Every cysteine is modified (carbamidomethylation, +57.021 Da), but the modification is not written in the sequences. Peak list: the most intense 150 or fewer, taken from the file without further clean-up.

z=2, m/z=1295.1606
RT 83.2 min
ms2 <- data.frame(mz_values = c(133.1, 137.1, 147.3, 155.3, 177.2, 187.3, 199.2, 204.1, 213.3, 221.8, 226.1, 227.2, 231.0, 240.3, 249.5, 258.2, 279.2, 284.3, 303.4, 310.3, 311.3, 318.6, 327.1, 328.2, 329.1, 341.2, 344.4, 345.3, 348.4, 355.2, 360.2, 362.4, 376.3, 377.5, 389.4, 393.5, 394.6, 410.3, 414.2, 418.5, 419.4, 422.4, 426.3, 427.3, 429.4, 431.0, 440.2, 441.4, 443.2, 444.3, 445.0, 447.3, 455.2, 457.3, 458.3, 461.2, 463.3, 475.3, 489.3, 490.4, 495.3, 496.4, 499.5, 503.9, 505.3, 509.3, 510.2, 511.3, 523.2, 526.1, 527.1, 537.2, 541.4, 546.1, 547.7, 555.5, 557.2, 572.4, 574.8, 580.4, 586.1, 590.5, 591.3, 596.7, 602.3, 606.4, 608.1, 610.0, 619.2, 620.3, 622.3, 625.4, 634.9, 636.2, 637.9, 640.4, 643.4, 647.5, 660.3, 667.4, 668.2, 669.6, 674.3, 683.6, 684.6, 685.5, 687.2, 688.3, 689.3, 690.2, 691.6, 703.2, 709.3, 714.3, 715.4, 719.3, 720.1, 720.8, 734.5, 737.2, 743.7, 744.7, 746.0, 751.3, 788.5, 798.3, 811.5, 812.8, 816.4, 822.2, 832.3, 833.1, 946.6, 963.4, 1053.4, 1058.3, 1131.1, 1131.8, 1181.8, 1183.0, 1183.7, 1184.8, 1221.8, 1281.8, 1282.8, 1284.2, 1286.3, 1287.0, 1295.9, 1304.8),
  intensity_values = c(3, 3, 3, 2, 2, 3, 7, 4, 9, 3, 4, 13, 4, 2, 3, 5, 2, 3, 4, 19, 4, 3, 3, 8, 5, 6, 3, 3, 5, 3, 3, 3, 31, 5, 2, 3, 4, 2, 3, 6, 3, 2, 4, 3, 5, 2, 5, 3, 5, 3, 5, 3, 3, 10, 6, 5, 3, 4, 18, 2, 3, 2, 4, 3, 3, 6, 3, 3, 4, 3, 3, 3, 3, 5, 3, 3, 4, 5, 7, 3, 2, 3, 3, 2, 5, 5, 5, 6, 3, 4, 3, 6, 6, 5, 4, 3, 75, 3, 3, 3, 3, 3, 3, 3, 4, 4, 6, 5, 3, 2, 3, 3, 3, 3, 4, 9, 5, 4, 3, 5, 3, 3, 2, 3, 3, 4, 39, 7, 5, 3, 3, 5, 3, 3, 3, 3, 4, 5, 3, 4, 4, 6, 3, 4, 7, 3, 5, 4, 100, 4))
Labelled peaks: 204.1 y2 +GK; 643.4 y6; 811.5 y8 +PA; 1183.7 y11 +MLQ; 1282.8 y12 +V; 227.2 b2 +LL; 328.2 b3 +T; 475.3 b4 +F; 572.4 b5 +P; 625.4 y6-H2O; 310.3 b3-H2O; 457.3 b4-H2O; 199.2 a2
Ranked matches: {"LLTFPDYLPCSVMLQPAPQDVGK": "near certain, 99%"}
Protein match: S-arrestin (Sag, P20443) | Protein's organism: Mus musculus | Neutral mass: 2588.307 Da | Termini: one end was not made by the enzyme | Order not fixed by the main ion series: D6-S11, M13-Q15, P16-A17, P18-V21, G22-K23

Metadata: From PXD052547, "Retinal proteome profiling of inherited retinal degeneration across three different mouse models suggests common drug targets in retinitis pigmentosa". The sample under study is from Mus musculus. Experimental condition: material: retina; genotype: RhoP23H/WT heterozygous; health: retinitis pigmentosa model (autosomal dominant). The protease used was trypsin. Instrument: Orbitrap Fusion Lumos (fragmentation by HCD). Low-resolution MS/MS; allow 0.5 m/z on fragment masses.